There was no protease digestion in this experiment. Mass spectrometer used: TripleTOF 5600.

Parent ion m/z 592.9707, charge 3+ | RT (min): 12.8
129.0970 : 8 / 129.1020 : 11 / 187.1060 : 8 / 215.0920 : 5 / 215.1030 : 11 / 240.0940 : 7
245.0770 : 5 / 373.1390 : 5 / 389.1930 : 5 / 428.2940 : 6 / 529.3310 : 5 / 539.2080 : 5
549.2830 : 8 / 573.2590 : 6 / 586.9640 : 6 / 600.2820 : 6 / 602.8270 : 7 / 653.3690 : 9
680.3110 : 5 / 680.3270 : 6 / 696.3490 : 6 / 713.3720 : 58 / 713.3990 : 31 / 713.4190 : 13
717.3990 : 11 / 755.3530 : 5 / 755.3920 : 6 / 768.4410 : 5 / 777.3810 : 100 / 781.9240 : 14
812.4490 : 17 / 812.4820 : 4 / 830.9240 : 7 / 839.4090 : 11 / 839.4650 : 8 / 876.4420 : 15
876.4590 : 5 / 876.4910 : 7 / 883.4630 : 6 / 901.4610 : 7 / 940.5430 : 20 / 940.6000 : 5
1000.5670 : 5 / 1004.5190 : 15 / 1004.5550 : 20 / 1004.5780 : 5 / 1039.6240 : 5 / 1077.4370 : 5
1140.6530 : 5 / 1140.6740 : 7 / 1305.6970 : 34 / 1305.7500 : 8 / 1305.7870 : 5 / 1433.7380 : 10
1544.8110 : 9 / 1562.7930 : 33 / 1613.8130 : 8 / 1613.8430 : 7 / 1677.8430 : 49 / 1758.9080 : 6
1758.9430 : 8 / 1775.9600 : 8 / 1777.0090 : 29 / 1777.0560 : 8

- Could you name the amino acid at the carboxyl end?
  L/I (leucine or isoleucine).

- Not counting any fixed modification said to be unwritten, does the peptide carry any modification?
  Yes, list oxidation on M12.

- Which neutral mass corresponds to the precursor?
  It is 1775.890 Da, since (m/z − 1.00728) × 3 gives that value.

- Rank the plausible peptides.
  {"VDEQTTVKVPMM(+15.99)NRL": "strong", "VDEQTTVKVPM(+15.99)MNRL": "very weak"}
The doubt is over which residue is modified.

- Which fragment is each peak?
  549.28 -> y4+ | 680.33 -> y5+ | 777.38 -> y6+ | 389.19 -> y6++ | 876.44 -> y7+ | 1004.56 -> y8+ | 602.83 -> y10++ | 1305.70 -> y11+ | 653.37 -> y11++ | 1433.74 -> y12+ | 717.40 -> y12++ | 1562.79 -> y13+ | 781.92 -> y13++ | 1677.84 -> y14+ | 839.41 -> y14++ | 215.10 -> b2+ | 573.26 -> b5+ | 901.46 -> b8+ | 1000.57 -> b9+ | 713.37 -> y6-CH4SO+ | 812.45 -> y7-CH4SO+ | 940.54 -> y8-CH4SO+ | 1039.62 -> y9-CH4SO+ | 1140.65 -> y10-CH4SO+ | 1544.81 -> y13-H2O+ | 1613.84 -> y14-CH4SO+ | 830.92 -> y14-NH3++ | 755.35 -> b7-H2O+ | 883.46 -> b8-H2O+ | 187.11 -> a2+ | 586.96 -> p-H2O+++ | 245.08 -> int DE | 373.14 -> int DEQ | 428.29 -> int TVKV

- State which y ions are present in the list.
  y4, y5, y6, y7, y8, y10, y11, y12, y13 and y14.

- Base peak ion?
  m/z 777.3810 is labelled y6+, which refers to the last 6 residues (PMMNRL), charge 1+.

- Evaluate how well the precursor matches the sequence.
  Calculated m/z: 592.9709; error: -0.4 ppm.